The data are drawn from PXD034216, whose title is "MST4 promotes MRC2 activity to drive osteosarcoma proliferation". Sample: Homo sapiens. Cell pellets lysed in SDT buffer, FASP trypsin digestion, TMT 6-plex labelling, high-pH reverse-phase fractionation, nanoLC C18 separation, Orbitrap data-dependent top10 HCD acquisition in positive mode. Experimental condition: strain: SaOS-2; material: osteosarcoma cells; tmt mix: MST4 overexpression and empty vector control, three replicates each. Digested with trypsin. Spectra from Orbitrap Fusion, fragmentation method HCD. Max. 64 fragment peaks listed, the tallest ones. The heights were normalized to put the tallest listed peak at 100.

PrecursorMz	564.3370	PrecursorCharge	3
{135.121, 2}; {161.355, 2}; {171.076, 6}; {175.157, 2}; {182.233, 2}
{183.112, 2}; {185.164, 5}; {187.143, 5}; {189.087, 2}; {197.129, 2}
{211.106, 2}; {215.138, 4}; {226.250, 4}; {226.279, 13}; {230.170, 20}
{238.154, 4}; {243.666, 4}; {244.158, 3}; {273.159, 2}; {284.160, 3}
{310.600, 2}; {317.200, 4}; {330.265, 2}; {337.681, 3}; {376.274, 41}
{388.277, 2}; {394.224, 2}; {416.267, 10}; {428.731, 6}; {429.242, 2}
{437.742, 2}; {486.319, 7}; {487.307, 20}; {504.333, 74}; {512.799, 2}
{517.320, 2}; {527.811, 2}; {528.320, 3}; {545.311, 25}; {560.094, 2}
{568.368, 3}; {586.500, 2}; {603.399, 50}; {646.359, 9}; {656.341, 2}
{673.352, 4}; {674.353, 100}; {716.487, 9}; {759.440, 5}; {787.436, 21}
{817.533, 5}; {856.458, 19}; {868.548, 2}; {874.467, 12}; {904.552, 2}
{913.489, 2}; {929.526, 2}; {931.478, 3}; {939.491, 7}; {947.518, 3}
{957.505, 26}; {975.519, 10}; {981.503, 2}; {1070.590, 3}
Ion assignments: b4 at 674.353 | y2 at 504.333 | y3 at 603.399 | y1 at 376.274 | b7-H2O at 957.505 | b3 at 545.311 | b5 at 787.436 | y2-NH3 at 487.307 | whole tag at 230.170 | b6-H2O at 856.458 | b6 at 874.467 | b7 at 975.519 | b2 at 416.267 | a4 at 646.359 | y4 at 716.487 | y2-H2O at 486.319 | ST-H2O internal at 171.076 | y5 at 817.533 | TL-CO internal at 187.143 | a5 at 759.440 | TL internal at 215.138 | b1 at 317.200 | a7 at 947.518 | y2-NH3++ at 244.158 | b8-H2O at 1070.590 | TL-H2O internal at 197.129 | b4-H2O at 656.341 | ST internal at 189.087 | a2 at 388.277 | a3 at 517.320
Likeliest peptide: [+229.1629]-SVEEISTLVQK[+229.1629] (99%)
PTMs: a TMT 6/10/11-plex tag on the N-terminus and a TMT 6/10/11-plex tag on K11 | Chemical formula: C69[13C]8H133N15[15N]2O24 | Share of listed intensity explained: 83% | Bond coverage: 10 of 10 | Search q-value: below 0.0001 | Organism: Homo sapiens | Order not fixed by the main ion series: none